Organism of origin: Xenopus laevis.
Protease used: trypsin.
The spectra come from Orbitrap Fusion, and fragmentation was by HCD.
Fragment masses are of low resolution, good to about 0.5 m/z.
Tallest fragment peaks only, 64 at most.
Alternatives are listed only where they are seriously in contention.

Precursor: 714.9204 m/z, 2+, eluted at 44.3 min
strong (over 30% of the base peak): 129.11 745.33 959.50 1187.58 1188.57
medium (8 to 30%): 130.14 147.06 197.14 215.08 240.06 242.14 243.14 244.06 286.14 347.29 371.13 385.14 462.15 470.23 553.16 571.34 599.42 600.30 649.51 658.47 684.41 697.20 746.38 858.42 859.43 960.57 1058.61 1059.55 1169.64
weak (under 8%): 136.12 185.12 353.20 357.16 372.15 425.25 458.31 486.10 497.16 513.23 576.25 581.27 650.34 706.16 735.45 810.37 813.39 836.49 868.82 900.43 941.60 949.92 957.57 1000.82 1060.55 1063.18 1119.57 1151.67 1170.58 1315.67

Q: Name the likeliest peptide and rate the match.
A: {"IKEVTLPSVDSIK": 0.99}

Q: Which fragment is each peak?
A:
y1 147.06
y3 347.29
y4 462.15
y7 745.33
y8 858.42
y9 959.50
y10 1058.61
y11 1187.58
y12 1315.67
y12 2+ 658.47
b2 242.14
b3 371.13
b4 470.23
b5 571.34
b6 684.41
b11 1169.64
y1-H2O 129.11
y9-H2O 941.60
y12-H2O 2+ 649.51
b3-H2O 353.20
b5-H2O 553.16
b11-H2O 1151.67
b3 isotope 372.15
y7 isotope 746.38
y8 isotope 859.43
y9 isotope 960.57
y10 isotope 1059.55
y11 isotope 1188.57